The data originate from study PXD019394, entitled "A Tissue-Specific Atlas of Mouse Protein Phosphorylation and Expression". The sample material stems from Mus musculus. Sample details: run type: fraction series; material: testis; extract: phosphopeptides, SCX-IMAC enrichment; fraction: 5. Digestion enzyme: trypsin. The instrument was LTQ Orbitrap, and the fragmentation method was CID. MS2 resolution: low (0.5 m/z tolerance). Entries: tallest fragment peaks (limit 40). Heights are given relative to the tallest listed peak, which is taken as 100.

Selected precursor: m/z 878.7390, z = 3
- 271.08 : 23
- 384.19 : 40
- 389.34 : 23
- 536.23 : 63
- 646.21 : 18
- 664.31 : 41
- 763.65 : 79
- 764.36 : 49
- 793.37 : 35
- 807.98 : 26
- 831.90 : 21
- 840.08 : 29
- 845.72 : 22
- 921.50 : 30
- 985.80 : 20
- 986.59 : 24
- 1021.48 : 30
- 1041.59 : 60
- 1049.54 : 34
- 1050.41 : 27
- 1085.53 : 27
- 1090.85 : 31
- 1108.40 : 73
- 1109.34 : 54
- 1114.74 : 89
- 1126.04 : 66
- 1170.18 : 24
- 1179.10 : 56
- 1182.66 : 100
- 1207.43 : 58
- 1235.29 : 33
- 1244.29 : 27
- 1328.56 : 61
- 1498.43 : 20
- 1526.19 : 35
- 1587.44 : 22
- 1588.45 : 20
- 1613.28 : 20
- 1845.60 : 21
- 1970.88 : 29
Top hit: NGVLPDC[Carbamidomethyl]LTDGADVVSDLEQEEMK, good
Calculated mass: 2633.1837 Da
Intensity explained: 67%
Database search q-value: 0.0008
Source protein: Cilia- and flagella-associated protein 36 (Cfap36, Q8C6E0)
Protein positions: 132-155
Precursor neutral mass: 2633.195 Da
Order taken from the database: N1-V3, P5-D10, G11-D13, D17-L18
Ions assigned: y4 536.23; y5 664.31; y6 793.37; y8 1021.48; y9 1108.40; y10 1207.43; y20^2+ 1126.04; y21^2+ 1182.66; b3 271.08; b4 384.19; b10 1085.53; b13 1328.56; b15^2+ 763.65; b18^2+ 921.50; b19 1970.88; b19^2+ 985.80; b21^2+ 1114.74; b22^2+ 1179.10; b23^2+ 1244.29; y5-H2O 646.21; b22-H2O^2+ 1170.18; y9 isotope 1109.34